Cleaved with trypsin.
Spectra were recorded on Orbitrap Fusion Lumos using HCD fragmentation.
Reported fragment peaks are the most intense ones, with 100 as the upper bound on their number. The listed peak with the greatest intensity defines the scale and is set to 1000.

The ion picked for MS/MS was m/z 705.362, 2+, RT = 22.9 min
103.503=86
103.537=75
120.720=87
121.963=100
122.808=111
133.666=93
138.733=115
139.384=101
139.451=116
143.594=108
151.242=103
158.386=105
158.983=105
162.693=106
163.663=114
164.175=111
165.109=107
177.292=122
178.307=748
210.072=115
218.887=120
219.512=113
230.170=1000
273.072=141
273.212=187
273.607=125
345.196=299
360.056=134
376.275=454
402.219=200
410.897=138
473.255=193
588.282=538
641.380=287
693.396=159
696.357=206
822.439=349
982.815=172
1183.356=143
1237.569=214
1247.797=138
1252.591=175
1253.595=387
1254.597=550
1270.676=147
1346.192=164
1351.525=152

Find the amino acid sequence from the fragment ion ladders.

Neutral mass 1408.709 Da (precursor m/z 705.362, 2+).

The y series is read from the C-terminus and starts from water plus a proton (19.018):
y1 376.275: +357.257 = K(+229.16)
y ion 693.396: +317.121 = possibly M + W
y ion 822.439: +129.043 = E
From the end of the y ladder to the whole peptide (MH+): 587.28 = residues left unassigned

b series, N-terminal end first, starting from the mass of a proton (1.007):
b1 345.196: +344.189 = D with the terminal +229.16
b2 402.219: +57.023 = G
b3 473.255: +71.036 = A
b4 588.282: +115.027 = D

Result: (tmt)-DGADE(317.121 Da)K(tmt), incomplete where a mass is shown.

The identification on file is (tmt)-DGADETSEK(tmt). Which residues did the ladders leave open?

- TSE: calculated 317.122, observed 317.121
Total: 1408.709 Da calculated, 1408.709 Da from the precursor.

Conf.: secure, 99%
Labelled peaks:
  230.170 cleaved tag
  345.196 b1
  376.275 y1
  402.219 b2
  473.255 b3
  588.282 b4
  693.396 y4
  696.357 parent-H2O++
  822.439 y5